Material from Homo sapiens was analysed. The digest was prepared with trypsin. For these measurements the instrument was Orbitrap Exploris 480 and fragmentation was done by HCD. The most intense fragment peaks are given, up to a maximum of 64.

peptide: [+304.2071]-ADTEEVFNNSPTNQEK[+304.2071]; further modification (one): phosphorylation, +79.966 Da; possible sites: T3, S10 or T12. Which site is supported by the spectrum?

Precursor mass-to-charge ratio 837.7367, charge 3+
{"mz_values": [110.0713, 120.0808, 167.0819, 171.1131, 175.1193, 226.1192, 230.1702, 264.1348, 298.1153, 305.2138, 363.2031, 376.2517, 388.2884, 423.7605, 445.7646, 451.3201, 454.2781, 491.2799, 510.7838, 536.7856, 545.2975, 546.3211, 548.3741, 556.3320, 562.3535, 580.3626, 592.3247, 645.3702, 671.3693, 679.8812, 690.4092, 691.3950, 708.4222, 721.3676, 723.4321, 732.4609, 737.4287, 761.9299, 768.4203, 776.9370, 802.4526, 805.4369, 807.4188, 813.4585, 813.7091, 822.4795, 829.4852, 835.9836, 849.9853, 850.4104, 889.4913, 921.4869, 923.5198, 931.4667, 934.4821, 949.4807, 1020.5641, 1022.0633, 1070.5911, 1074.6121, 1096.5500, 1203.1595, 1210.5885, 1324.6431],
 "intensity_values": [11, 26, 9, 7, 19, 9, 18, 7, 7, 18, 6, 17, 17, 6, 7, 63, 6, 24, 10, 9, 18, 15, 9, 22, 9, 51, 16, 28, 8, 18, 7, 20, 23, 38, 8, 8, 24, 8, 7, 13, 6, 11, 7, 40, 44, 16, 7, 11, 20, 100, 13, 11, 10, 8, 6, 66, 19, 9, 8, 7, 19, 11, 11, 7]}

Modification at S10 explains y6++ at 510.7838, y5 at 923.5198 and y6 at 1020.5641; modification at T12 does not. Placement on S10 fits b4 at 721.3676, b5 at 850.4104 and b6 at 949.4807; placement on T3 does not. Modified at S10: [+304.2071]-ADTEEVFNNS[+79.9663]PTNQEK[+304.2071].

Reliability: 99%
Peak annotations: y1 = 451.32; y2 = 580.36; y3 = 708.42; y5 = 923.52; y6 = 1020.56; y6++ = 510.78; b1 = 376.25; b2 = 491.28; b3 = 592.32; b4 = 721.37; b5 = 850.41; b6 = 949.48; b7 = 1096.55; b8 = 1210.59; b9 = 1324.64; y2-H2O = 562.35; y3-H2O = 690.41; y3-NH3 = 691.40; y4-NH3 = 805.44; y7-H3PO4++ = 545.30; b6-H2O = 931.47; a6 = 921.49; F immonium = 120.08; whole tag = 305.21